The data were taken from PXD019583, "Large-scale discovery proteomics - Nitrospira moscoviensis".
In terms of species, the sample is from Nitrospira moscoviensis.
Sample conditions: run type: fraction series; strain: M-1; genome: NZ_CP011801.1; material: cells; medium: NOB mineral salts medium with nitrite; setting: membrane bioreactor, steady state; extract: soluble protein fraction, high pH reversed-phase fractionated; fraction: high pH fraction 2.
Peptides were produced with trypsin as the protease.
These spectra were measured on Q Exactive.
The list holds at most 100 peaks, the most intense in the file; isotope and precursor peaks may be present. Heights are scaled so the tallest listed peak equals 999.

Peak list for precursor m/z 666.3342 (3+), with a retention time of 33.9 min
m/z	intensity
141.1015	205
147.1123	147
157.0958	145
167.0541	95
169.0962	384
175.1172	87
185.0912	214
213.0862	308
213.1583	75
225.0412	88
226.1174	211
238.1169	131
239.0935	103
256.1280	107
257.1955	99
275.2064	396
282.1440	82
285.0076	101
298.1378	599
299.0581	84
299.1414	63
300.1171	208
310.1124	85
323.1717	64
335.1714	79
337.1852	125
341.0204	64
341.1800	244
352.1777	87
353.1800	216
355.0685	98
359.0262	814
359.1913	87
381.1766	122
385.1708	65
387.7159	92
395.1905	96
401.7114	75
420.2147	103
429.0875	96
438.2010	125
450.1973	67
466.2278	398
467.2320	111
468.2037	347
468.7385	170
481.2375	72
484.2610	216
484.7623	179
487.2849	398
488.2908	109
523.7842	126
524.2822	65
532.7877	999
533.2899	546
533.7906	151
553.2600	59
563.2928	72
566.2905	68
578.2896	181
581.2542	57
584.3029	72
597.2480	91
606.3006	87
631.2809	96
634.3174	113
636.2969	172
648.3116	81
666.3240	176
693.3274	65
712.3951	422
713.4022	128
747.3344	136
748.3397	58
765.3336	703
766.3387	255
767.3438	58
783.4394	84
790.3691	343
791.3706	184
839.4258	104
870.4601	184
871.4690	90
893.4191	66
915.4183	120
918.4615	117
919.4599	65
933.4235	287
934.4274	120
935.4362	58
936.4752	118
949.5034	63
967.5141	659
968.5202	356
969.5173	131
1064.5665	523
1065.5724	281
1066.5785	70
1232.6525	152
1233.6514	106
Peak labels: 532.7877 = y_10^2+, 765.3336 = b_8, 967.5141 = y_9, 298.1378 = int. PAE, 533.2899 = y_10^2+ isotope, 1064.5665 = y_10, 712.3951 = y_6, 466.2278 = int. PAPAE, 487.2849 = y_4, 275.2064 = y_2, 169.0962 = int. PA, 968.5202 = y_9 isotope, 468.2037 = b_5, 213.0862 = int. PD, 933.4235 = b_10, 1065.5724 = y_10 isotope, 766.3387 = b_8 isotope, 341.1800 = int. PDK, 353.1800 = int. APPS, 484.2610 = y_9^2+, 185.0912 = b_2, 226.1174 = int. PQ, 300.1171 = b_3, 141.1015 = int. PA-28, 870.4601 = y_8, 578.2896 = int. PPSAPQ, 484.7623 = y_9^2+ isotope, 636.2969 = b_7, 1232.6525 = y_12, 533.7906 = y_10^2+ 2nd isotope, 147.1123 = y_1, 157.0958 = a_2, 747.3344 = b_8-18, 238.1169 = int. PSA-18, 969.5173 = y_9 2nd isotope, 713.4022 = y_6 isotope, 523.7842 = y_10-18^2+, 337.1852 = int. PAPA, 381.1766 = int. PDPA, 915.4183 = b_10-18, 934.4274 = b_10 isotope, 467.2320 = int. PAPAE isotope, 488.2908 = y_4 isotope, 256.1280 = int. PSA, 1233.6514 = y_12 isotope, 257.1955 = y_2-18, 395.1905 = int. PAEP, 871.4690 = y_8 isotope, 783.4394 = y_7, 282.1440 = int. PPS, 481.2375 = int. PSAPQ, 1066.5785 = y_10 2nd isotope, 566.2905 = int. PQPDK, 450.1973 = b_5-18, 524.2822 = y_10-18^2+ isotope, 323.1717 = int. PQP, 949.5034 = y_9-18, 299.1414 = int. PAE isotope, 748.3397 = b_8-18 isotope, 767.3438 = b_8 2nd isotope, 935.4362 = b_10 2nd isotope
What it could be: {"SPDPAPAEPAPPSAPQPDKK": "near certain"}
Mods: none | Monoisotopic mass: 1995.9902 Da | Taxon: Nitrospira moscoviensis | Neutral mass: 1995.981 Da